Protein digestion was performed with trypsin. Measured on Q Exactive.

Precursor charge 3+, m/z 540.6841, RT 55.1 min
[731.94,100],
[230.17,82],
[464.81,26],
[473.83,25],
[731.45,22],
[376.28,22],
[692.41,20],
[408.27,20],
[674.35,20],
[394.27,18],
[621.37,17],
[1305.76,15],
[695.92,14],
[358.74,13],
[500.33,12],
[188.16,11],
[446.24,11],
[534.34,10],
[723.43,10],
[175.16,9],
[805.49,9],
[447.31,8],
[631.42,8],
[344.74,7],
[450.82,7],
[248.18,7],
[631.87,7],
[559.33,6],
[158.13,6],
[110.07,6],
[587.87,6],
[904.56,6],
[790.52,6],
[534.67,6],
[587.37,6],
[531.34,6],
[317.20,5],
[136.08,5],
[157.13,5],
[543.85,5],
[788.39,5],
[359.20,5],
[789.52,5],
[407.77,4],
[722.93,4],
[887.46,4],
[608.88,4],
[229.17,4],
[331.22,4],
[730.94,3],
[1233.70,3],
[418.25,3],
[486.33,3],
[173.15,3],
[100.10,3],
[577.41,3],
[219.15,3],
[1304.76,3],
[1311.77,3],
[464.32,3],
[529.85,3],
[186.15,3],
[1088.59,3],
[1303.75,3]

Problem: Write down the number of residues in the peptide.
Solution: 9 residues long.

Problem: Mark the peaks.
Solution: 376.28 [y(1)], 447.31 [y(2)], 534.34 [y(3)], 621.37 [y(4)], 692.41 [y(5)], 805.49 [y(6)], 904.56 [y(7)], 631.42 [y(8)²⁺], 358.74 [b(2)²⁺], 408.27 [b(3)²⁺], 464.81 [b(4)²⁺], 500.33 [b(5)²⁺], 543.85 [b(6)²⁺], 587.37 [b(7)²⁺], 331.22 [a(1)], 534.67 [parent-H2O³⁺], 230.17 [intact tag], 587.87 [b(7)²⁺ iso1]

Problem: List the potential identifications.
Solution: [TMT6plex]-EK[TMT6plex]VLASSAK[TMT6plex]
Match probability: 0.90